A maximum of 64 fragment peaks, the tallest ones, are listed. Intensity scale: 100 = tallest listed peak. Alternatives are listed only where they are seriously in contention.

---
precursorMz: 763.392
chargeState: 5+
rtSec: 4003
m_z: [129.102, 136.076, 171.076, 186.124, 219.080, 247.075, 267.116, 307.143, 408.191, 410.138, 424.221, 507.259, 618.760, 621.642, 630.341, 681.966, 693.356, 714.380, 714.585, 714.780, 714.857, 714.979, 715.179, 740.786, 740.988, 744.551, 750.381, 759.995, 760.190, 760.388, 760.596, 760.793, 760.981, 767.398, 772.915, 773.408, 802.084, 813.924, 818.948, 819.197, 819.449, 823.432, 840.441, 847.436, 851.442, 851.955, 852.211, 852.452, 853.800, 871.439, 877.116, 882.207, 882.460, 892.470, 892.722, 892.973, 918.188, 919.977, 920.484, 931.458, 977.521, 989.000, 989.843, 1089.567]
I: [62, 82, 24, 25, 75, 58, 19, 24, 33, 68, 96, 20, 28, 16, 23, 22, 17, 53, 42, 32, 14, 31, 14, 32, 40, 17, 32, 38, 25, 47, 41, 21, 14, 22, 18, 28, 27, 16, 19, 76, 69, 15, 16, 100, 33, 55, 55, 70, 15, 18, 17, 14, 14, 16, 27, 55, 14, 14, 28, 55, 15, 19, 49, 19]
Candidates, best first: {"DMYMGKTTKLQLSKNVIC(+57.02)GPC(+57.02)KGIGGKPGSVVTC(+57.02)K": "90%"}
Calculated mass: 3811.9279 Da; Matched intensity: 39%; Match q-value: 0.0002; Organism: Trichoplusia ni; Precursor neutral mass: 3811.924 Da
Assigned peaks: 129.102: y1-H2O+ | 136.076: Y immonium | 219.080: a2+ | 247.075: b2+ | 307.143: y2+ | 408.191: y3+ | 410.138: b3+ | 424.221: y8++ | 507.259: y4+ | 630.341: y13++ | 693.356: y6+ | 750.381: y7+ | 813.924: y16-H2O++ | 847.436: y8+ | 851.442: y17++ | 919.977: b16++ | 920.484: b16++ M+1 | 931.458: y18++ | 1089.567: y11+

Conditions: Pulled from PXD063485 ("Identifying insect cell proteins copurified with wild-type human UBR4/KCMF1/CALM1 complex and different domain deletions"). The biological source of the sample is Trichoplusia ni. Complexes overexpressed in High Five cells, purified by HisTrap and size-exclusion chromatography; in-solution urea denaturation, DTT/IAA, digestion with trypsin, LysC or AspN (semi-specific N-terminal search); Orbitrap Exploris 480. Sample details: strain: High Five cells; material: purified recombinant human UBR4/KCMF1/CALM1 complex with copurified insect proteins; extract: HisTrap affinity and size-exclusion purification. Proteolytic enzyme: Asp-N. Instrument used: Orbitrap Exploris 480. Fragmentation used: HCD.